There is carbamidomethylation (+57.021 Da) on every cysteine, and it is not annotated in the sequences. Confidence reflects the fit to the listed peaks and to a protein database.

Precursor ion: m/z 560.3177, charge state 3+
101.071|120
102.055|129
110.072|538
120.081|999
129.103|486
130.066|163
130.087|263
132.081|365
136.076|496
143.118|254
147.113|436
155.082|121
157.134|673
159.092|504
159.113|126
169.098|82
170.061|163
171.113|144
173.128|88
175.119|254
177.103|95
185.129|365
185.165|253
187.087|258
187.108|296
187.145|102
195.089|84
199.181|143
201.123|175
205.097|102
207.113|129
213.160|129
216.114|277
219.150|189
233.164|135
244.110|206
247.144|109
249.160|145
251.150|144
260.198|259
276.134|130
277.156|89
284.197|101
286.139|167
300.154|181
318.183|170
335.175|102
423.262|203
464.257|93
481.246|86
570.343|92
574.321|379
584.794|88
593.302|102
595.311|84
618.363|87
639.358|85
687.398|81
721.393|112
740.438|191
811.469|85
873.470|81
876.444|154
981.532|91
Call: AILHGFQTAGFIYLK
Estimated confidence: 99%
Calculated monoisotopic mass: 1677.9243 Da
Error: +4.2 ppm
Intensity explained: 43%
Bonds covered: 7 of 14
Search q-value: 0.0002
From protein: Thymine dioxygenase (NCU06416, Q7RYZ9)
Residues: 35-49
Species: Neurospora crassa
Precursor neutral mass: 1677.931 Da
Peak identities:
101.071	immonium Q
110.072	immonium H
120.081	immonium F
129.103	y1-H2O
130.087	y1-NH3
136.076	immonium Y
147.113	y1
157.134	a2
185.129	b2
260.198	y2
276.134	int. AGF
318.183	int. GFI
423.262	y3
481.246	int. GFIY
639.358	b6
740.438	y6
811.469	y7

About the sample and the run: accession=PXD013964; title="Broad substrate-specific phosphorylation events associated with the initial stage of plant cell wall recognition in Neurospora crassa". The specimen is from Neurospora crassa. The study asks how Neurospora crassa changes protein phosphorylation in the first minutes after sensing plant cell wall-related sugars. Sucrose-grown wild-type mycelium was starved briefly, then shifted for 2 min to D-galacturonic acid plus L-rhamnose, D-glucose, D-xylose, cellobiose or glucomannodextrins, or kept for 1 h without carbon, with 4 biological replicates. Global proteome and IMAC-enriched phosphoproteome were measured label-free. Conditions of this sample: strain: FGSC 2489; genotype: wild type; medium: Vogel's salts, pre-grown on 2% sucrose; treatment: D-galacturonic acid + L-rhamnose; dose: 1 mM each; time: 2 minute. Digestion: trypsin. Data acquired on Q Exactive.